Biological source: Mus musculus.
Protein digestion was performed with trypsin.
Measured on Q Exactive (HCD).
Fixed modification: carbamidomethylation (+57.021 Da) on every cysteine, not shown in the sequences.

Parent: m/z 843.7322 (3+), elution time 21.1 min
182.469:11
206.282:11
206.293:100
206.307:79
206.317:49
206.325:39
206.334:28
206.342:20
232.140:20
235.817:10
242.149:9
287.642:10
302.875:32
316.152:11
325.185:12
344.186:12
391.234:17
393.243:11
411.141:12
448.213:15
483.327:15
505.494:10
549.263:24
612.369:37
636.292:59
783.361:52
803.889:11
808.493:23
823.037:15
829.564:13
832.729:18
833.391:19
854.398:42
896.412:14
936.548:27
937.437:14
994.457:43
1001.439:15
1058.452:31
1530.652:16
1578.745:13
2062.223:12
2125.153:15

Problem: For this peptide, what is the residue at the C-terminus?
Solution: The residue is arginine (R).

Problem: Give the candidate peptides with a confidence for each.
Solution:
1) KQLIEPVQYDEQGM(ox)AFSTSEGR 0.99

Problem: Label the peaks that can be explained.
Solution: 232.140: y2; 448.213: y4; 549.263: y5; 636.292: y6; 783.361: y7; 854.398: y8; 1001.439: y9; 1058.452: y10; 483.327: b4; 612.369: b5; 808.493: b7; 936.548: b8; 937.437: y9-CH4SO; 994.457: y10-CH4SO; 325.185: int PVQ

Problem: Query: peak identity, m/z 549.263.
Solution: The peak at m/z 549.263 comes from y5, that is, the last 5 residues (TSEGR), charge 1+.

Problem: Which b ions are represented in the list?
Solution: b4, b5, b7 and b8.